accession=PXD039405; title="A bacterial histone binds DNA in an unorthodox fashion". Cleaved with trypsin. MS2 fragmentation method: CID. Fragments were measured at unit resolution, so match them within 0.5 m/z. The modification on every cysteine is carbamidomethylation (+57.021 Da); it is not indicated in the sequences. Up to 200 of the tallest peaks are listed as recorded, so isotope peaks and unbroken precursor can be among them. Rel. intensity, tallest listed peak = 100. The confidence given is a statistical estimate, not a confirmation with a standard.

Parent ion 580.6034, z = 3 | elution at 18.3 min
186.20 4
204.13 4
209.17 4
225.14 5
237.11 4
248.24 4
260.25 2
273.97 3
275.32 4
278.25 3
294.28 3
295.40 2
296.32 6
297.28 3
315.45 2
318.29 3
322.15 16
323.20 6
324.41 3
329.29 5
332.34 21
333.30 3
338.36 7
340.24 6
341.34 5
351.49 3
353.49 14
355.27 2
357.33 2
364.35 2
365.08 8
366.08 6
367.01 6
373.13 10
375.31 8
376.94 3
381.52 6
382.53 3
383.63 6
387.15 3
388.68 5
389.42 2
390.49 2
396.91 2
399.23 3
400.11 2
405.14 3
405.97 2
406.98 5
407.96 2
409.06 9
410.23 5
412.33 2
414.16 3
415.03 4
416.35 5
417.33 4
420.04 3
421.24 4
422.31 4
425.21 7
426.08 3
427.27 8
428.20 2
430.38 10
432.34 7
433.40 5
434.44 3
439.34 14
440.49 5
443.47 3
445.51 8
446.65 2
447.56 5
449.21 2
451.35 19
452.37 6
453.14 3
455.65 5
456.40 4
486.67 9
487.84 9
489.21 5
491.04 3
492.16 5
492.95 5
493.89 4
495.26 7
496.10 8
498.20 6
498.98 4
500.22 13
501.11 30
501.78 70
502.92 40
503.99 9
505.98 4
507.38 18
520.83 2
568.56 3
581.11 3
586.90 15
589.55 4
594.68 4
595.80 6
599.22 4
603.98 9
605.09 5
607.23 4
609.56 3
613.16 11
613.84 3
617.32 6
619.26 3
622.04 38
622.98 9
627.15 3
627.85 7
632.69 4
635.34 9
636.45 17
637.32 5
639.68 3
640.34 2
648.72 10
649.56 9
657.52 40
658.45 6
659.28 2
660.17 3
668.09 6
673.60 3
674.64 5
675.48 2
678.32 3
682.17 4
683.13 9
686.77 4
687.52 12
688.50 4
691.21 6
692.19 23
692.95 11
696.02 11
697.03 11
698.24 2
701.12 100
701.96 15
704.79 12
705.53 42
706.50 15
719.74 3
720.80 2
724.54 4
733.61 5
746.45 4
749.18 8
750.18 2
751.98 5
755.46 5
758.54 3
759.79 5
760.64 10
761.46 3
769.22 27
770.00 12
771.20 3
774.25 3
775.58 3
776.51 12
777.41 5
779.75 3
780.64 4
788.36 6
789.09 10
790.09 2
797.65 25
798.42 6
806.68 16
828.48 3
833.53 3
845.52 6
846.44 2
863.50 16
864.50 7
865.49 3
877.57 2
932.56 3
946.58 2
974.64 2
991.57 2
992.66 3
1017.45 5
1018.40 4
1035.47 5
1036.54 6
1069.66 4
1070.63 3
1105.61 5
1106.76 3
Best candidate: SDHSAHNQSAHVHGAGK
Certainty: 99%
Modified residues: none
Monoisotopic mass: 1738.7884 Da
Precursor error: -0.0 ppm
Observed mass: 1738.788 Da
Interpreted peaks: 701.12 = y14(2+), 705.53 = y7, 657.52 = y13(2+), 622.04 = y12(2+), 769.22 = b15(2+), 797.65 = b16(2+), 332.34 = y4, 451.35 = y5-H2O, 636.45 = b12(2+), 863.50 = y9, 586.90 = b11(2+), 706.50 = y7 M+1, 439.34 = b8(2+), 353.49 = y7(2+), 687.52 = y7-H2O, 704.79 = b13(2+), 776.51 = y8, 696.02 = b13-H2O(2+), 430.38 = b8-H2O(2+), 635.34 = b6, 427.27 = b4, 864.50 = y9 M+1, 340.24 = b3, 777.41 = y8 M+1, 275.32 = y3, 428.20 = b4 M+1, 991.57 = y10